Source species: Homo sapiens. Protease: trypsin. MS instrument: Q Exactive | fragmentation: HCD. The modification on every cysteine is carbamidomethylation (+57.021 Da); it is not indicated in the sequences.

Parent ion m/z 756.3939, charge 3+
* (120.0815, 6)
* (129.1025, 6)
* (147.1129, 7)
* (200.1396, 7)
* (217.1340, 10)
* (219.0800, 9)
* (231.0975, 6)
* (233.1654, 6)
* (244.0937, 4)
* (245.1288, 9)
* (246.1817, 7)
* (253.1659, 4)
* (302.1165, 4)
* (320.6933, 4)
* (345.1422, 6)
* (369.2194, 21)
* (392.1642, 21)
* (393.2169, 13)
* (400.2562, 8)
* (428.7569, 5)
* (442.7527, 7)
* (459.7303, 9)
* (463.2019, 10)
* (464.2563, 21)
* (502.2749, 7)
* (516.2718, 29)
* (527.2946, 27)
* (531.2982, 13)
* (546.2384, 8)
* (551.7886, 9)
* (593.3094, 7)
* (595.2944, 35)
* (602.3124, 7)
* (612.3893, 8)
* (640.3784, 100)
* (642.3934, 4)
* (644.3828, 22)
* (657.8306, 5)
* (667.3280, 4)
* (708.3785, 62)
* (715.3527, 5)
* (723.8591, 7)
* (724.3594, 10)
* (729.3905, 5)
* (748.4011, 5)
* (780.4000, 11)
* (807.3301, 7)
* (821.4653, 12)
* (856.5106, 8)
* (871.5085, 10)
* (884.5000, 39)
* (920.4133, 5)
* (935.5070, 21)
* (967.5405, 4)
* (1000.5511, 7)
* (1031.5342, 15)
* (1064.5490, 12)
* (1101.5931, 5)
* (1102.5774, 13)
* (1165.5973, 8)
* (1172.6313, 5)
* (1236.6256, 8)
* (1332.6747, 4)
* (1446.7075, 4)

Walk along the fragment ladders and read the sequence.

A neutral mass of 2266.160 Da follows from the precursor at m/z 756.3939 with charge 3+.

The y series goes from the C-terminus, and its starting value is water plus a proton (19.018):
y1 147.1129: +128.0951 = K
y2 246.1817: +99.0688 = V
y3 393.2169: +147.0352 = M(+15.99)
y4 464.2563: +71.0394 = A
y5 595.2944: +131.0381 = M
y6 708.3785: +113.0841 = L/I
y7 821.4653: +113.0868 = L/I
y8 935.5070: +114.0417 = N
y9 1064.5490: +129.0420 = E
y10 1165.5973: +101.0483 = T
y11 1236.6256: +71.0283 = A
From: last y ion; to: whole peptide (MH+); difference: 1030.54 = an open gap

b series, reading in from the N-terminus, initial value a proton (1.007):
b ion 527.2946: +526.2873 = an open gap
b ion 640.3784: +113.0838 = L/I
b ion 884.5000: +244.1216 = a gap consistent with F + P, or L/I + M
b ion 1031.5342: +147.0342 = M(+15.99)
b ion 1102.5774: +71.0432 = A
b ion 1332.6747: +230.0973 = a gap consistent with E + T, or M + V
b ion 1446.7075: +114.0328 = N

The steps fix [526.2873]L[244.1216]M[Oxidation]ATENLLMAM[Oxidation]VK, where a mass stands for residues that they leave open. Mass does not tell L from I, so L stands for either.

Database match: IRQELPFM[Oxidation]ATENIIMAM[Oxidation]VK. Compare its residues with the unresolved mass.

526.2873: IRQE, 526.286 by calculation
244.1216: PF, 244.121 by calculation
The peptide's calculated mass is 2266.152 Da.

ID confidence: near certain
Annotation:
| m/z | ion |
|---|---|
| 147.1129 | y1 +K |
| 246.1817 | y2 +V |
| 393.2169 | y3 +M[Oxidation] |
| 464.2563 | y4 +A |
| 595.2944 | y5 +M |
| 708.3785 | y6 +I |
| 821.4653 | y7 +I |
| 935.5070 | y8 +N |
| 1064.5490 | y9 +E |
| 1165.5973 | y10 +T |
| 1236.6256 | y11 +A |
| 527.2946 | b4 |
| 640.3784 | b5 +L |
| 320.6933 | b5^2 |
| 369.2194 | b6^2 +P |
| 884.5000 | b7 +F |
| 442.7527 | b7^2 |
| 1031.5342 | b8 +M[Oxidation] |
| 516.2718 | b8^2 |
| 1102.5774 | b9 +A |
| 551.7886 | b9^2 |
| 602.3124 | b10^2 +T |
| 1332.6747 | b11 +E |
| 1446.7075 | b12 +N |
| 723.8591 | b12^2 |
| 780.4000 | b13^2 +I |
| 129.1025 | y1-H2O |
| 400.2562 | y4-CH4SO |
| 531.2982 | y5-CH4SO |
| 644.3828 | y6-CH4SO |
| 871.5085 | y8-CH4SO |
| 1000.5511 | y9-CH4SO |
| 1101.5931 | y10-CH4SO |
| 1172.6313 | y11-CH4SO |
| 253.1659 | b2-NH3 |
| 967.5405 | b8-CH4SO |
| 593.3094 | b10-H2O^2 |
| 657.8306 | b11-H2O^2 |
| 856.5106 | a7 |
| 217.1340 | PF-CO internal |
| 219.0800 | M[Oxidation]A internal |
| 231.0975 | TE internal |
| 244.0937 | EN internal |
| 245.1288 | PF internal |
| 345.1422 | TEN internal |
| 392.1642 | PFM[Oxidation] internal |
| 463.2019 | PFM[Oxidation]A internal |
| 120.0815 | F immonium |
| 724.3594 | b12^2 isotope |